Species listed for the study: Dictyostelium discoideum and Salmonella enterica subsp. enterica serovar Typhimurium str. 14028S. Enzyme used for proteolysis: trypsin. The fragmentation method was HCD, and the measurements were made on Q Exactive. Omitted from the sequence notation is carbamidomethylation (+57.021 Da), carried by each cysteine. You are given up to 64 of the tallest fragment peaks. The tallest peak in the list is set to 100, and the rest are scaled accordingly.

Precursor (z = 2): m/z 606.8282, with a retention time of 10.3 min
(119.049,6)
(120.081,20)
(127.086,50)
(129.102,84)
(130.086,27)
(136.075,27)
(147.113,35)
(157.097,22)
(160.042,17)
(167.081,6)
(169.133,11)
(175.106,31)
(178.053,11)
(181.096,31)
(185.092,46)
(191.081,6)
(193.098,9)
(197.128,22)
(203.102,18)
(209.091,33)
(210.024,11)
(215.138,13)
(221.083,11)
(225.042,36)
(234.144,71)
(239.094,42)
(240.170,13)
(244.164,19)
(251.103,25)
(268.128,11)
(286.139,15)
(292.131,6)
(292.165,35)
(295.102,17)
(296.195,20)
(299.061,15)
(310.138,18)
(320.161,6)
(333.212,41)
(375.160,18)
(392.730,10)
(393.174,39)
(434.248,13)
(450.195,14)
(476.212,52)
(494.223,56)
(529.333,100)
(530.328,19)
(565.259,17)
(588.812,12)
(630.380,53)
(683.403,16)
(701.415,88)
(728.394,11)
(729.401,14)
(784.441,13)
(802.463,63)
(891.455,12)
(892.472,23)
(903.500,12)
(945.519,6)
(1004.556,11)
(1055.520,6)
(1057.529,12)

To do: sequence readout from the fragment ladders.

Neutral mass 1211.642 Da (precursor m/z 606.8282, 2+).

Here is the y series, read from the C-terminus and starting from water plus a proton (19.018):
y1 147.113: +128.095 = K
y2 234.144: +87.031 = S
y3 333.212: +99.068 = V
y5 529.333: +196.121 = a mass that would fit P + V
y6 630.380: +101.047 = T
y7 701.415: +71.035 = A
y8 802.463: +101.048 = T
y10 1004.556: +202.093 = a mass that would fit A + M, or T + T
MH+ minus the last y ion: 208.09 = a mass that would fit A + H

b series from the N-terminal end, starting value H+ (1.007):
b2 209.091: +208.084 = a mass that would fit A + H
b3 310.138: +101.047 = T

From b 310.138, y 802.463 and the neutral mass: 101.06 = T

Putting the steps together: [gap 208.084]TTTAT[gap 196.121]VSK. This is not a full sequence.

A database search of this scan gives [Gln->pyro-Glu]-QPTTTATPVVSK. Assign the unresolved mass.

- [Gln->pyro-Glu]-QP: calculated 208.085, observed 208.084
- PV: calculated 196.121, observed 196.121
Total: 1211.640 Da calculated, 1211.642 Da from the precursor.

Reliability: confident
Assigned peaks: 529.333 y5; 701.415 y7; 129.102 y1-H2O; 234.144 y2; 802.463 y8; 494.223 b5-H2O; 630.380 y6; 185.092 int. TT-H2O; 333.212 y3; 393.174 b4-H2O; 147.113 y1; 209.091 b2; 175.106 int. TT-CO; 181.096 a2; 130.086 y1-NH3; 197.128 int. PV; 296.195 int. PVV; 203.102 int. TT; 310.138 b3; 565.259 b6-H2O; 683.403 y7-H2O; 1004.556 y10; 169.133 int. PV-CO; 392.730 y8-H2O 2+; 292.131 b3-H2O; 191.081 b2-H2O